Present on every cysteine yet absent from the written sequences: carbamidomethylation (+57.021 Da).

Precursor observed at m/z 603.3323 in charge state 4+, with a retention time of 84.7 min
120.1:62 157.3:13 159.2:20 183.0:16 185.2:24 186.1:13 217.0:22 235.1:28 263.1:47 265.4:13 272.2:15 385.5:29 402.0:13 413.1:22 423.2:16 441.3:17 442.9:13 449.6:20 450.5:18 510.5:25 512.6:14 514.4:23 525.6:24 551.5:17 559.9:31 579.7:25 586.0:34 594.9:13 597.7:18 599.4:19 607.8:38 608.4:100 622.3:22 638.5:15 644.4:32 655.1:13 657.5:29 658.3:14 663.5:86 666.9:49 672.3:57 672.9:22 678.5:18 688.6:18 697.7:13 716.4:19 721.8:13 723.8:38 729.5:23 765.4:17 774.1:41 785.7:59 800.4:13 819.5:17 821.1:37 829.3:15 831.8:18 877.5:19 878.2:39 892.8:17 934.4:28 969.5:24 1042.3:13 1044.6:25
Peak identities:
644.4 y5
1044.6 y9
607.8 y11++
672.3 y12++
785.7 y15++
821.1 y16++
877.5 y17++
657.5 b6
969.5 b10 or y19++
120.1 immonium F
658.3 b6 isotope
ID: MVNQIAIAGAVQGLSEAIHFGKR (fairly confident)
Modified residues: none
Chemical formula: C106H176N32O30S
Measured neutral mass: 2409.300 Da
Residues the ladder does not order: M1-A6, G9-V11, G13-L14, S15-I18, H19-R23

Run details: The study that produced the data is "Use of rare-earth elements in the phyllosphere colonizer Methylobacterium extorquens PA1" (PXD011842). The sample material stems from Methylorubrum extorquens PA1. Sample conditions: strain: PA1; material: bacterial cells. The protein sample was treated with trypsin for digestion. Run on Orbitrap Fusion, fragmented with HCD. MS2 resolution: low (0.5 m/z tolerance).